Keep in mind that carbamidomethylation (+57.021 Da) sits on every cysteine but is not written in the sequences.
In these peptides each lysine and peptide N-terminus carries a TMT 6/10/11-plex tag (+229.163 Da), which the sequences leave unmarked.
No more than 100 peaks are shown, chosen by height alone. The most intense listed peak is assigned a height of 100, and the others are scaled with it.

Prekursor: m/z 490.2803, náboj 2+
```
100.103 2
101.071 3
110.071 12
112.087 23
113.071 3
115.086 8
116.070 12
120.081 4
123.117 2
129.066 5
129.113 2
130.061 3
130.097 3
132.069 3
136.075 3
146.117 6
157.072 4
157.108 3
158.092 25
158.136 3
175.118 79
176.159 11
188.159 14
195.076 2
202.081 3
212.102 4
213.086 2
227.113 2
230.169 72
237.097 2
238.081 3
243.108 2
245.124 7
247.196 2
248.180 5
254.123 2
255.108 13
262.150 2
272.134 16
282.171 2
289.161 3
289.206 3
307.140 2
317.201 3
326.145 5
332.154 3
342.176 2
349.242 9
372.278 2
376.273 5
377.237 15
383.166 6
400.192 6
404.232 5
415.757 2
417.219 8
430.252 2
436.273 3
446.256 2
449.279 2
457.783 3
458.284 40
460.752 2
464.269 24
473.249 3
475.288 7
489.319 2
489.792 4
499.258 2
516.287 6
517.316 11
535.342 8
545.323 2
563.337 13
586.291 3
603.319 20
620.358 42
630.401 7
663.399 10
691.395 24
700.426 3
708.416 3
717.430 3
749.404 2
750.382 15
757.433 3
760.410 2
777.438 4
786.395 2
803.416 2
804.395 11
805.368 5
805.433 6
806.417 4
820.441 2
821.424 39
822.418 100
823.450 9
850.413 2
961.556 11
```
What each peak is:
175.12  y1 +R
289.16  y2 +N
417.22  y4 +GA
516.29  y5 +V
603.32  y6 +S
377.24  b1 +F
464.27  b2 +S
563.34  b3 +V
620.36  b4 +G
691.40  b5 +A
805.43  b6 +N
157.11  y1-18
158.09  y1-17
272.13  y2-17
400.19  y4-17
499.26  y5-17
586.29  y6-17
446.26  b2-18
545.32  b3-18
349.24  a1
436.27  a2
535.34  a3
663.40  a5
777.44  a6
243.11  internal GAN
342.18  internal VGAN
112.09  immonium R-17
120.08  immonium F
129.11  immonium R
230.17  whole tag
Possible identities:
- FSVGANR: 99%
Mass error: +1.1 ppm; Cleavages seen: 6 of 6; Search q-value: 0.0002; Measured neutral mass: 978.546 Da; Residues whose order the peaks leave open: none

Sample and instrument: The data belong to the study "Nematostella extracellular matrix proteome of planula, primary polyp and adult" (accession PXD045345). Sample from Nematostella vectensis. Protein digestion was performed with trypsin. Data acquired on Q Exactive.